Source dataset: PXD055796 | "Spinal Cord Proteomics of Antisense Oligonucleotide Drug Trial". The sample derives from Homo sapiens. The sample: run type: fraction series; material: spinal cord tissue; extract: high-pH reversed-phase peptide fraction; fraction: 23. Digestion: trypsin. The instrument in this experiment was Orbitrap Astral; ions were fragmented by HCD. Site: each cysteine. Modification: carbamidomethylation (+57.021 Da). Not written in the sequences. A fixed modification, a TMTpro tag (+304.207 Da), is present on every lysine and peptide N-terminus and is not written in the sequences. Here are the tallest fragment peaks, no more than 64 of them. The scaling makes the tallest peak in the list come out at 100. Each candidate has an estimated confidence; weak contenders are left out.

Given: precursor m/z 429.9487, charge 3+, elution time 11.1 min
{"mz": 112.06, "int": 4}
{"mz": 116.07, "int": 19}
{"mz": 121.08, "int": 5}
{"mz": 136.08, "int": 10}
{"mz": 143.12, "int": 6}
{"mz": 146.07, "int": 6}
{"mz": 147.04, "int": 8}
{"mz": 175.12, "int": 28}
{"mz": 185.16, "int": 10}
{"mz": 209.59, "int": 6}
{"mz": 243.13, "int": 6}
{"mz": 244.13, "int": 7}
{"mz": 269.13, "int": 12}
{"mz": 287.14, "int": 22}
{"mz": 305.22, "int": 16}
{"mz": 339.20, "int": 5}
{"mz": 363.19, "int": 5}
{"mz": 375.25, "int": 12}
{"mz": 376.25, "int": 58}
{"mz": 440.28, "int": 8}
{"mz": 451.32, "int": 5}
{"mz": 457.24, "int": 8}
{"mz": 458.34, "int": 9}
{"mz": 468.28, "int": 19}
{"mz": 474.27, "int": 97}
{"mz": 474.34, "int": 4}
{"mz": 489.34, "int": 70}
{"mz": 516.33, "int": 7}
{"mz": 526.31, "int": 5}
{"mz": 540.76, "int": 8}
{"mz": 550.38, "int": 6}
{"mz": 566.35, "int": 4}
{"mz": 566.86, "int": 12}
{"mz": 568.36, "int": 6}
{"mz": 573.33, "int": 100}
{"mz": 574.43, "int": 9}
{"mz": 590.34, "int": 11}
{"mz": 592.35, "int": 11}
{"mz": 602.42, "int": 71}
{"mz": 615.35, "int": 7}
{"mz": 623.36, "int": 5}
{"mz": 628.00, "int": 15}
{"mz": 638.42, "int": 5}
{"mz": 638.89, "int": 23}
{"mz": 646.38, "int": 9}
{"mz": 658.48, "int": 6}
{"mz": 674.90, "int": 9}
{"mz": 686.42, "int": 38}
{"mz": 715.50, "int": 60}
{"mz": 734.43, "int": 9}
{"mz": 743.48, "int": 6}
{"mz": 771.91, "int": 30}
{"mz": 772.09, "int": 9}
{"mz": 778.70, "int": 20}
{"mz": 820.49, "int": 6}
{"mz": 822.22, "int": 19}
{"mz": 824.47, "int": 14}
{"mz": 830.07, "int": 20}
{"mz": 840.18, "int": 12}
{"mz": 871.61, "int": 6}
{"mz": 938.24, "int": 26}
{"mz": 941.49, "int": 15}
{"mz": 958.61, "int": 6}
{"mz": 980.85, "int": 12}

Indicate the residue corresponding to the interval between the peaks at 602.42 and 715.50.
The peaks are 113.08 apart, matching leucine or isoleucine (L/I) with residue mass 113.08.

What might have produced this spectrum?
ALILVGLER
Posterior probability: 99%
Runners-up: nothing close

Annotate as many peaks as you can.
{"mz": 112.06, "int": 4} [unknown]
{"mz": 116.07, "int": 19} [unknown]
{"mz": 121.08, "int": 5} [unknown]
{"mz": 136.08, "int": 10} [unknown]
{"mz": 143.12, "int": 6} [unknown]
{"mz": 146.07, "int": 6} [unknown]
{"mz": 147.04, "int": 8} [unknown]
{"mz": 175.12, "int": 28} [y1+]
{"mz": 185.16, "int": 10} [unknown]
{"mz": 209.59, "int": 6} [unknown]
{"mz": 243.13, "int": 6} [int(LE)]
{"mz": 244.13, "int": 7} [unknown]
{"mz": 269.13, "int": 12} [unknown]
{"mz": 287.14, "int": 22} [y2-NH3+]
{"mz": 305.22, "int": 16} [unknown]
{"mz": 339.20, "int": 5} [unknown]
{"mz": 363.19, "int": 5} [unknown]
{"mz": 375.25, "int": 12} [unknown]
{"mz": 376.25, "int": 58} [b1+]
{"mz": 440.28, "int": 8} [unknown]
{"mz": 451.32, "int": 5} [unknown]
{"mz": 457.24, "int": 8} [y4-NH3+]
{"mz": 458.34, "int": 9} [unknown]
{"mz": 468.28, "int": 19} [unknown]
{"mz": 474.27, "int": 97} [y4+]
{"mz": 474.34, "int": 4} [unknown]
{"mz": 489.34, "int": 70} [b2+]
{"mz": 516.33, "int": 7} [unknown]
{"mz": 526.31, "int": 5} [unknown]
{"mz": 540.76, "int": 8} [unknown]
{"mz": 550.38, "int": 6} [unknown]
{"mz": 566.35, "int": 4} [unknown]
{"mz": 566.86, "int": 12} [unknown]
{"mz": 568.36, "int": 6} [unknown]
{"mz": 573.33, "int": 100} [y5+]
{"mz": 574.43, "int": 9} [a3+]
{"mz": 590.34, "int": 11} [unknown]
{"mz": 592.35, "int": 11} [unknown]
{"mz": 602.42, "int": 71} [b3+]
{"mz": 615.35, "int": 7} [unknown]
{"mz": 623.36, "int": 5} [unknown]
{"mz": 628.00, "int": 15} [unknown]
{"mz": 638.42, "int": 5} [unknown]
{"mz": 638.89, "int": 23} [unknown]
{"mz": 646.38, "int": 9} [unknown]
{"mz": 658.48, "int": 6} [unknown]
{"mz": 674.90, "int": 9} [unknown]
{"mz": 686.42, "int": 38} [y6+]
{"mz": 715.50, "int": 60} [b4+]
{"mz": 734.43, "int": 9} [unknown]
{"mz": 743.48, "int": 6} [unknown]
{"mz": 771.91, "int": 30} [unknown]
{"mz": 772.09, "int": 9} [unknown]
{"mz": 778.70, "int": 20} [unknown]
{"mz": 820.49, "int": 6} [unknown]
{"mz": 822.22, "int": 19} [unknown]
{"mz": 824.47, "int": 14} [unknown]
{"mz": 830.07, "int": 20} [unknown]
{"mz": 840.18, "int": 12} [unknown]
{"mz": 871.61, "int": 6} [unknown]
{"mz": 938.24, "int": 26} [unknown]
{"mz": 941.49, "int": 15} [unknown]
{"mz": 958.61, "int": 6} [unknown]
{"mz": 980.85, "int": 12} [unknown]